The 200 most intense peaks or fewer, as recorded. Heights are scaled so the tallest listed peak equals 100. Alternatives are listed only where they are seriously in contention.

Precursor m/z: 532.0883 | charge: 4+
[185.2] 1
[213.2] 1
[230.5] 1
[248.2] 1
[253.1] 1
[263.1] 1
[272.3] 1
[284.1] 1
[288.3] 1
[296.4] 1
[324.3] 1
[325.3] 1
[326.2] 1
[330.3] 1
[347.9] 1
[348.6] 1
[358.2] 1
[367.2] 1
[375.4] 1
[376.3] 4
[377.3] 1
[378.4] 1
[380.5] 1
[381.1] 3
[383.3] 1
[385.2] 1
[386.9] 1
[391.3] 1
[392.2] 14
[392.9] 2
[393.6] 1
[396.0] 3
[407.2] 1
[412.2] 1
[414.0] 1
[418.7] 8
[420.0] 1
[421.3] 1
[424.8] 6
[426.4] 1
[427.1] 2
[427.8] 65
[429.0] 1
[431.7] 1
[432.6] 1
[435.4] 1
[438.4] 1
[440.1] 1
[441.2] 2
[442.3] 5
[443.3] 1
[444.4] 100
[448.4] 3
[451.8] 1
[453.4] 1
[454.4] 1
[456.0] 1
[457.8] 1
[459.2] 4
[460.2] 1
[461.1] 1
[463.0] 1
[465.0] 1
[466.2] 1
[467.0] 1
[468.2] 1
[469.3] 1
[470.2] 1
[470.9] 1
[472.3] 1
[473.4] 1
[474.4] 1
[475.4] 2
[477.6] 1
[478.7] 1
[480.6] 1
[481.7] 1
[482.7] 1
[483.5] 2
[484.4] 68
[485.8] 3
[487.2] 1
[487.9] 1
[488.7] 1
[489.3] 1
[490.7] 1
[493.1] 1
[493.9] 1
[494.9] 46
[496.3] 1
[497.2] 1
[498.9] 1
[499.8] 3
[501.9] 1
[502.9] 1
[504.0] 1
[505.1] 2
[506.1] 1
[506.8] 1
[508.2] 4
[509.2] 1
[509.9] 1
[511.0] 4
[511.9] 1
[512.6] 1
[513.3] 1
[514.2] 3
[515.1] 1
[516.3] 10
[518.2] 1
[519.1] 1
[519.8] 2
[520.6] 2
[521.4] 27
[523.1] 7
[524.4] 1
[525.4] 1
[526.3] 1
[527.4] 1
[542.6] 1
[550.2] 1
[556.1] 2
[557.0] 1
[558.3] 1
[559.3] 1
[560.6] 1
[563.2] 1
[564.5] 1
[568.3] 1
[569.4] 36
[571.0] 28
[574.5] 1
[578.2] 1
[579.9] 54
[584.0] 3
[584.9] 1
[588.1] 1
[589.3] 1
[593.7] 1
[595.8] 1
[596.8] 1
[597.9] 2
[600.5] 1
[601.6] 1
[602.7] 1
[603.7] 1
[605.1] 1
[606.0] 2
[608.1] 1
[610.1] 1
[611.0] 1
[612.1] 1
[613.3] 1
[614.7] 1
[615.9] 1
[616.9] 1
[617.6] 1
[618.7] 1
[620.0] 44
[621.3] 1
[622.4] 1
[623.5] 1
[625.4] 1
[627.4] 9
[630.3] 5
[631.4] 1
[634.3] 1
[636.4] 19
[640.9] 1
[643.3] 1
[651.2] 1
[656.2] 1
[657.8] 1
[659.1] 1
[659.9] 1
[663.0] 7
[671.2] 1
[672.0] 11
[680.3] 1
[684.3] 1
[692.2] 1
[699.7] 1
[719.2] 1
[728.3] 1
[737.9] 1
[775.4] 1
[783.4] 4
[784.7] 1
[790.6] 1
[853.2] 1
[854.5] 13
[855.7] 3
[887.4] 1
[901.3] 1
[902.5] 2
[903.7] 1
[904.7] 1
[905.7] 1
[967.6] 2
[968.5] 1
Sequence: [TMT6plex]-GATPGK[Acetyl]ALVATPGK[TMT6plex]K[TMT6plex]
Posterior probability: 99%
Calculated monoisotopic mass: 2124.3239 Da | Share of listed intensity explained: 74% | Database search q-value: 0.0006 | Protein match: Nucleolin (NCL, P19338) | Residues: 111-125 | Species: Homo sapiens | Order taken from the database: G1-T3, P4-K6, V9-A10, P12-K14
Fragment assignments: 376.3: y1 | 444.4: y4++ | 494.9: y5++ | 579.9: y7++ | 636.4: y8++ | 424.8: y8+++ | 672.0: y9++ | 448.4: y9+++ | 459.2: b3 | 783.4: b6 | 392.2: b6++ | 854.5: b7 | 427.8: b7++ | 967.6: b8 | 484.4: b8++ | 569.4: b10++ | 620.0: b11++ | 571.0: y7-H2O++ | 627.4: y8-H2O++ | 663.0: y9-H2O++ | 441.2: b3-H2O | 475.4: b8-H2O++ | 418.7: b7-H2O++ or y8-H2O+++ | 377.3: y1 M+1 | 460.2: b3 M+1 | 968.5: b8 M+1

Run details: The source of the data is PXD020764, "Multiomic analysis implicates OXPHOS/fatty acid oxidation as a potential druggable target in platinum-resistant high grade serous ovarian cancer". The specimen is from Homo sapiens. The peptides result from digestion with trypsin. Spectra were recorded on Orbitrap Fusion using CID fragmentation. Fragments were measured at unit resolution, so match them within 0.5 m/z.